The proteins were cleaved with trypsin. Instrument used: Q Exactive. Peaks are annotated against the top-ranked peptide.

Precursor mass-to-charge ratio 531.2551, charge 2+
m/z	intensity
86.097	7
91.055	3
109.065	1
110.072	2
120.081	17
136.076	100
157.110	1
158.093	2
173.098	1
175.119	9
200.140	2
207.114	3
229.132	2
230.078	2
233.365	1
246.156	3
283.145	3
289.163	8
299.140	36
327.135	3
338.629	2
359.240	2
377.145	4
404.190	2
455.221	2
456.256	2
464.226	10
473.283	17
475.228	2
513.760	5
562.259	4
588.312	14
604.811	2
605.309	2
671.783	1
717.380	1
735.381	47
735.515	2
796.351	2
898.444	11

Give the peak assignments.
- 136.076: imm. Y
- 735.381: y6
- 299.140: a2
- 473.283: y4
- 120.081: imm. F
- 588.312: y5
- 898.444: y7
- 175.119: y1
- 86.097: imm. L/I
- 377.145: int. FDN
- 327.135: b2
- 246.156: y2
- 456.256: y4-17
- 158.093: y1-17
- 229.132: y2-17
- 230.078: int. DN
- 359.240: y3
- 157.110: y1-18

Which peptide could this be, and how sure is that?
YYFDNIAR (high, 99%)

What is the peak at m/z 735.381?
m/z 735.381 is due to y6, that is, the last 6 residues (FDNIAR), charge 1+.

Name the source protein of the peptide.
Uncharacterized protein (FUG_LOCUS407374, A0A2H3HBK8, Gibberella zeae), residues 154 to 161.

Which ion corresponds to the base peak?
That's imm. Y at m/z 136.076, in other words the immonium ion of tyrosine.

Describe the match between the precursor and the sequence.
The calculated value is m/z 531.2562, and the resulting error is -2.0 ppm.